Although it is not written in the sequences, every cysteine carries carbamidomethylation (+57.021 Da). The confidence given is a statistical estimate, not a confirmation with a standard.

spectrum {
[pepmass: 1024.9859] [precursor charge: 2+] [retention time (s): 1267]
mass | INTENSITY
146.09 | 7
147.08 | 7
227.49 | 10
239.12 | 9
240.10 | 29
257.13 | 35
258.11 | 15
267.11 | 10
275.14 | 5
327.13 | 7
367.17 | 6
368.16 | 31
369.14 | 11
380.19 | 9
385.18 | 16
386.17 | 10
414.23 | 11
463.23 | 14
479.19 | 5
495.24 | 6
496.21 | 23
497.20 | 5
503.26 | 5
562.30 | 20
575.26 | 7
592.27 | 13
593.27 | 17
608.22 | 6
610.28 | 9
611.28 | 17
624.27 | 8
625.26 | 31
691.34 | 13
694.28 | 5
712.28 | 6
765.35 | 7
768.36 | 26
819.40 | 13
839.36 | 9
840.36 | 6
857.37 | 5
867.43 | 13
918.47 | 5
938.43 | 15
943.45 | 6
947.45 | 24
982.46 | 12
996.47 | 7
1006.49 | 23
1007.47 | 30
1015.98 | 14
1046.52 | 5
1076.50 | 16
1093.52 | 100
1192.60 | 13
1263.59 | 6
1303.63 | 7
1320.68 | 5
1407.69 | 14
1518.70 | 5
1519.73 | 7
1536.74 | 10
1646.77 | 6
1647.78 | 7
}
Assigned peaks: 1093.52 y9, 257.13 b2, 625.26 b5-NH3, 368.16 b3-NH3, 240.10 b2-NH3, 768.36 y6, 496.21 b4-NH3, 562.30 int PEVHV, 385.18 b3, 1076.50 y9-NH3, 938.43 b8-H2O, 258.11 y2-NH3, 1407.69 y12, 463.23 int PEVH, 1015.98 p-H2O 2+, 691.34 int PEVHVE, 1192.60 y10, 867.43 y7, 386.17 y3-NH3, 1536.74 y13, 839.36 b7-H2O, 239.12 b2-H2O, 624.27 b5-H2O, 1519.73 y13-NH3, 1647.78 y14-NH3, 996.47 y8, 147.08 y1, 1303.63 y11-NH3, 943.45 b16-NH3 2+, 712.28 b6-NH3, 495.24 b4-H2O, 367.17 b3-H2O, 1646.77 b14, 840.36 b7-NH3, 1263.59 b11-H2O, 275.14 y2, 857.37 b7, 1320.68 y11, 1518.70 y13-H2O
Call: QQQQESQVPEVHVEQQQ [almost certain, 99%]
Elemental formula: C84H133N27O33 | Error: +0.7 ppm | Bonds covered: 13 of 16 | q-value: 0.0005 | Species: Bos taurus

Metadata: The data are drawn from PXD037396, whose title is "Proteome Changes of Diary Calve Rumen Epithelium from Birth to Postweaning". The sample derives from Bos taurus. Conditions of this sample: strain: Holstein; material: rumen epithelium. Proteins were proteolysed with trypsin. MS/MS on Q Exactive HF, fragmentation by HCD.